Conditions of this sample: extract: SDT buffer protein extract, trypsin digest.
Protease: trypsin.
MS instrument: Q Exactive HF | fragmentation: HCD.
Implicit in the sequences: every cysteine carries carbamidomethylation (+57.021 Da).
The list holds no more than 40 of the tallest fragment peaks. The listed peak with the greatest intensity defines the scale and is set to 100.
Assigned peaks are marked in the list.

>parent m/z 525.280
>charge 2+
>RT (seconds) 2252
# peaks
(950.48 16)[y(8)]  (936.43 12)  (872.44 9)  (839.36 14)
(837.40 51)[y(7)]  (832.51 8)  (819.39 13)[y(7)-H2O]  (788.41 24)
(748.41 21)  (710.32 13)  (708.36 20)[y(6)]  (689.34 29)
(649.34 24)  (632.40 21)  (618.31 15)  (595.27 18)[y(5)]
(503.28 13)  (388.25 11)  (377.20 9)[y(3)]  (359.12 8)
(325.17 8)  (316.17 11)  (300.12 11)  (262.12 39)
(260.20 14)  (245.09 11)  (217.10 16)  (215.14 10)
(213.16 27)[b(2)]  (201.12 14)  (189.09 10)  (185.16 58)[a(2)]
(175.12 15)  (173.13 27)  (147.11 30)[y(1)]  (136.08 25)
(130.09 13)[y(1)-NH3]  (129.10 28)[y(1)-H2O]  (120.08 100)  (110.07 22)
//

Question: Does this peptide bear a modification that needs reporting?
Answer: None to report.

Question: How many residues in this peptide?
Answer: Its length is 9 residues.

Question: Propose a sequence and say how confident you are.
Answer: VLELSMTEK
Confidence: confident, 99%